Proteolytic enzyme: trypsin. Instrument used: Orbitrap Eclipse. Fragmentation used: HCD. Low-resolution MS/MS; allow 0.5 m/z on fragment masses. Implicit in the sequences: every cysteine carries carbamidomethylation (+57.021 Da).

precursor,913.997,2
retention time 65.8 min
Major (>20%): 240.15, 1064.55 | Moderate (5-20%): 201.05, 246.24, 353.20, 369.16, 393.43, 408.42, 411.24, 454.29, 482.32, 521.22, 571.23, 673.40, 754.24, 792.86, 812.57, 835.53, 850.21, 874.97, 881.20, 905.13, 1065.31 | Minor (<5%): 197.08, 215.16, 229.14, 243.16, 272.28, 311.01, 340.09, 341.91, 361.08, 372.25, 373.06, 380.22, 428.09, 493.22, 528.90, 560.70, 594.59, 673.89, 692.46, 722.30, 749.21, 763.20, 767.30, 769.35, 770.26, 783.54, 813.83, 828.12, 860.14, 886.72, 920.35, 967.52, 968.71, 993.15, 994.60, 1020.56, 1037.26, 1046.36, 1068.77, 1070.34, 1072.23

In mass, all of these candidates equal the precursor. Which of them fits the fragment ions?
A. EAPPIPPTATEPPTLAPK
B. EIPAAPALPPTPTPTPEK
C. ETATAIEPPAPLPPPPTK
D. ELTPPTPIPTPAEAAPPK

Answer: B, EIPAAPALPPTPTPTPEK. Per candidate, the matched b and y ions number 5 for A, 13 for B, 3 for C and 4 for D.

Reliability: secure, 99%
Peaks accounted for:
1064.55: y10
482.32: b5
411.24: b4
673.40: y13^2+
454.29: a5
571.23: y5
967.52: y9
215.16: a2
769.35: y7
243.16: b2